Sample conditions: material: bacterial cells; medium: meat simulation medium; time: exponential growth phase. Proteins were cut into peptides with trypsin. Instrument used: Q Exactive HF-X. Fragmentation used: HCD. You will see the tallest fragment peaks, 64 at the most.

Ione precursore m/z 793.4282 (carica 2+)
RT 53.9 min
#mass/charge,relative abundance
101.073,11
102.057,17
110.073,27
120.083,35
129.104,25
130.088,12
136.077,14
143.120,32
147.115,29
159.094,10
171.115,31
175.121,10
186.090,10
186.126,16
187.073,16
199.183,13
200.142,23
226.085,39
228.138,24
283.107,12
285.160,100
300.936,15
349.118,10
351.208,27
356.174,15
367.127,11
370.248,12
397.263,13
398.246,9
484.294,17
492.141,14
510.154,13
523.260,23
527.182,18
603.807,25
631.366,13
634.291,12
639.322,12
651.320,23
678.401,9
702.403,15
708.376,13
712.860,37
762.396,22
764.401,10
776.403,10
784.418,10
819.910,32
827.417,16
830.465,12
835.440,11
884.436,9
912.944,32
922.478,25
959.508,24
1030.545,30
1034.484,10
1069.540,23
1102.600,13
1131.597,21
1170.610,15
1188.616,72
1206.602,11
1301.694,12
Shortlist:
1. GINLGTAEQAFSHLK [firm, 99%]
Formula: C70H112N20O22; Calculated monoisotopic mass: 1584.8260 Da; Explained intensity: 51%; Backbone bonds with an ion: 12 of 14; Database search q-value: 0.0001; Observed mass: 1584.842 Da; Stretches of unproven order: G1-I2, H13-L14
Ions assigned: 285.160 [b3], 1188.616 [y11], 120.083 [imm F], 143.120 [a2], 171.115 [b2], 1030.545 [y9], 147.115 [y1], 110.073 [imm H], 129.104 [y1-H2O], 959.508 [y8], 228.138 [int IN], 200.142 [int IN-CO], 1131.597 [y10], 102.057 [imm E], 484.294 [y4], 1170.610 [y11-H2O], 702.403 [y6], 631.366 [y5], 397.263 [y3], 708.376 [y13^2], 130.088 [y1-NH3], 370.248 [a4], 1301.694 [y12], 830.465 [y7], 101.073 [imm Q], 784.418 [prec-H2O^2], 398.246 [b4]